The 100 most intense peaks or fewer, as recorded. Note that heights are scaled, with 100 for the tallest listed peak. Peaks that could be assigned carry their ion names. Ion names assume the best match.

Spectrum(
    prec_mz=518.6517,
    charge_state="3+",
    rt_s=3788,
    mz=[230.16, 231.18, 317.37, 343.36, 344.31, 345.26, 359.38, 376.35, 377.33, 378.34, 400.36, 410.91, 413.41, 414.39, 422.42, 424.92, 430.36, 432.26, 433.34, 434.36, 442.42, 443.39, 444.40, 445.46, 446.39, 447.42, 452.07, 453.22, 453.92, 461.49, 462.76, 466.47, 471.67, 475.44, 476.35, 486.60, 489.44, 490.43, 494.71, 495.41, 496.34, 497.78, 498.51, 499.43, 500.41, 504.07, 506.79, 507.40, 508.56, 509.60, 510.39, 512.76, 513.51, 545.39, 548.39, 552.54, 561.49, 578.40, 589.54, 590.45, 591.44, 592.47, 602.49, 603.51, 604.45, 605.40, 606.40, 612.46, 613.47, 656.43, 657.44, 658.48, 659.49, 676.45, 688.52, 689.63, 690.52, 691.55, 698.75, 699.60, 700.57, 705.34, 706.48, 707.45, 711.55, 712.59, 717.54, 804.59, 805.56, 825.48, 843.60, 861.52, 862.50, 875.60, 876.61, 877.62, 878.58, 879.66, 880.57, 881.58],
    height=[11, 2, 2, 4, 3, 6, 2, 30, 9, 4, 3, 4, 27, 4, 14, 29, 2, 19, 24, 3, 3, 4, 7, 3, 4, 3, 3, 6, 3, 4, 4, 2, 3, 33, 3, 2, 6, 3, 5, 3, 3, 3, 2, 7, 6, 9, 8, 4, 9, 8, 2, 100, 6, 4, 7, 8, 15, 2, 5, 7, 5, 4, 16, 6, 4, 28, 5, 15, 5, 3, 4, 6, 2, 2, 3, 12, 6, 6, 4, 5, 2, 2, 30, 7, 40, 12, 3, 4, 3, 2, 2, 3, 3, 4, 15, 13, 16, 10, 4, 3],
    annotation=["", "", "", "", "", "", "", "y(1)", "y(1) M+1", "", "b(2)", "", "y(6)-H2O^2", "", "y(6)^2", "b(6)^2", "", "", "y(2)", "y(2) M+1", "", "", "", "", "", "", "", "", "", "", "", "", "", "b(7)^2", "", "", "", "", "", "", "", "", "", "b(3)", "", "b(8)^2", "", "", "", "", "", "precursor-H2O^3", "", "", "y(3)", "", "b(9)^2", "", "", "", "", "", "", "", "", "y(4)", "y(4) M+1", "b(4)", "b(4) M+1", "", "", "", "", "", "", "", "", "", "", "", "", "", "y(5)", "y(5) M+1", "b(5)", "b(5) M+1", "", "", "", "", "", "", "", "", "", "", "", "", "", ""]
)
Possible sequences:
  (tmt)-GLVIVHTGDGK(tmt) (98%)
Modifications: a TMT 6/10/11-plex tag on the N-terminus and a TMT 6/10/11-plex tag on K11 | Formula: C64[13C]8H122N16[15N]2O19 | Calculated monoisotopic mass: 1552.9343 Da | Mass error: -0.6 ppm | Intensity explained: 54% | Cleavages seen: 9 of 10 | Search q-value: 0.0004 | Protein's organism: Synechococcus elongatus | Precursor neutral mass: 1552.933 Da

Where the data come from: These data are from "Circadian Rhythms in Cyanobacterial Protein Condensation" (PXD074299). The sample was obtained from Synechococcus elongatus PCC 7942 = FACHB-805. Pellet and supernatant proteins chloroform-methanol extracted, trypsin digested, TMT labelled and fractionated; nano C18 Reprosil column, 180 min ACN gradient, Orbitrap Fusion Lumos DDA top20 HCD. The sample: strain: PCC 7942; time: dusk; extract: insoluble pellet fraction. For digestion, trypsin was used. The spectra come from Orbitrap Fusion Lumos, and fragmentation was by CID. Low-resolution MS/MS; allow 0.5 m/z on fragment masses.